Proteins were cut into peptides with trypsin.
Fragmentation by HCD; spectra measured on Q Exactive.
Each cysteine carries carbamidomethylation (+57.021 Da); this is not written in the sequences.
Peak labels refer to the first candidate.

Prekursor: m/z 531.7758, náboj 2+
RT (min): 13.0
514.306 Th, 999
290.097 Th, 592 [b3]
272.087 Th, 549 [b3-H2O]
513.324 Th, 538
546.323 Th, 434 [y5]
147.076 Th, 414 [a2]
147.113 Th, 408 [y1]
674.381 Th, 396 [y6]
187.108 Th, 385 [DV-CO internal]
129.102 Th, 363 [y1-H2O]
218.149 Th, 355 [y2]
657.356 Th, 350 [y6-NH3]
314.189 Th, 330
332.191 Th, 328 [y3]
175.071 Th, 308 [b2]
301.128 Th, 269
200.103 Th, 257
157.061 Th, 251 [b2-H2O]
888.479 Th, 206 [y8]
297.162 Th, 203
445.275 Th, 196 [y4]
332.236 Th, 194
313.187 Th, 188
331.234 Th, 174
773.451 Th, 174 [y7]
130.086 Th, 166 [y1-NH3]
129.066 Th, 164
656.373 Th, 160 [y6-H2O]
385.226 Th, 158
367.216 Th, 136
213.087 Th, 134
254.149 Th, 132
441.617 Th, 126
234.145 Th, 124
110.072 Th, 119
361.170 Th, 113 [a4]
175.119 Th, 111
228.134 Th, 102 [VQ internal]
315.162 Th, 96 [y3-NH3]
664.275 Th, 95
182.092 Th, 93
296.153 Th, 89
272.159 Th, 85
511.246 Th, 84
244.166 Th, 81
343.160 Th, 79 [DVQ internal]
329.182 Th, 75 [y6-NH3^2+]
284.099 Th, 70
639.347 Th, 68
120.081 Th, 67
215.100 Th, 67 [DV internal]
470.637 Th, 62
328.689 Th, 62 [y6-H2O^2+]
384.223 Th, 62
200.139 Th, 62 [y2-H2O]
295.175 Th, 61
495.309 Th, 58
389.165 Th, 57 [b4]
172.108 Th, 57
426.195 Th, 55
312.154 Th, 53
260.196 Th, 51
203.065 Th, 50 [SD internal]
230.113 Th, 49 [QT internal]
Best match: SSDVQTLNAK (firm)
Elemental formula: C43H75N13O18
Precursor error: +1.6 ppm
Share of listed intensity explained: 55%
Cleavages seen: 8 of 9
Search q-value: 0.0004
Specificity: one end was not made by the enzyme